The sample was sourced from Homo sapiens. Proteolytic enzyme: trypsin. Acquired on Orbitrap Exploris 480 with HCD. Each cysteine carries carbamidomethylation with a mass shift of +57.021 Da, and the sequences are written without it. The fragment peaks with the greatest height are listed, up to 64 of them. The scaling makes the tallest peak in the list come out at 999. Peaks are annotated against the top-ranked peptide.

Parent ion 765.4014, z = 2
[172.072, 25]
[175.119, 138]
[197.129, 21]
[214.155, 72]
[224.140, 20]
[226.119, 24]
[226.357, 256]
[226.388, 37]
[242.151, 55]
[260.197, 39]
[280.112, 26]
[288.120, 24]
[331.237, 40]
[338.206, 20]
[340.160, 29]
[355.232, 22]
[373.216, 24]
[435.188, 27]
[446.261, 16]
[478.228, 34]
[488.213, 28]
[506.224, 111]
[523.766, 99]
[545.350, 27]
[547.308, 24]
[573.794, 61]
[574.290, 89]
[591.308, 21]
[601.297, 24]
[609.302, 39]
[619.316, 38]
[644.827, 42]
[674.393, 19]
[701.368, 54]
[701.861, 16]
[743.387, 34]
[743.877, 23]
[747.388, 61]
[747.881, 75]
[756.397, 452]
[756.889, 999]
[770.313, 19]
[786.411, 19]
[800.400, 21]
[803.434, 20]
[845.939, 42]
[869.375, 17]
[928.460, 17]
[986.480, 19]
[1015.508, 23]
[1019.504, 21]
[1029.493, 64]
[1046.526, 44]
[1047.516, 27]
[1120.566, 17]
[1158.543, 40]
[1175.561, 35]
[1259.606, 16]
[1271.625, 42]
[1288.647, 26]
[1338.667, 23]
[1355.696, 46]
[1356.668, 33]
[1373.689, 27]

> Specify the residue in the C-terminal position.
Arginine, written R.

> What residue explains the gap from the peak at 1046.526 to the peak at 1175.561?
The residue mass of glutamate (E) is 129.043, which matches the gap of 129.035.

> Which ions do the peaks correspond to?
y1+ = 175.12 | y4+ = 545.35 | y5+ = 674.39 | y6+ = 803.43 | y9+ = 1046.53 | y9++ = 523.77 | y10+ = 1175.56 | y11+ = 1288.65 | y11++ = 644.83 | y12++ = 701.37 | b2+ = 242.15 | b3+ = 355.23 | y6-NH3+ = 786.41 | y9-NH3+ = 1029.49 | y10-NH3+ = 1158.54 | y11-NH3+ = 1271.63 | b2-H2O+ = 224.14 | b3-NH3+ = 338.21 | b12-NH3+ = 1338.67 | a2+ = 214.16 | p-H2O++ = 756.40 | p-NH3++ = 756.89

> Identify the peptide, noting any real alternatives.
QLLEGGEEETLRR
Reliability: very strong

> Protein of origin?
Unconventional myosin-Ic (MYO1C, O00159), residues 242 to 254.

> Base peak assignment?
That's p-NH3++ at m/z 756.889, in other words the whole peptide after loss of ammonia.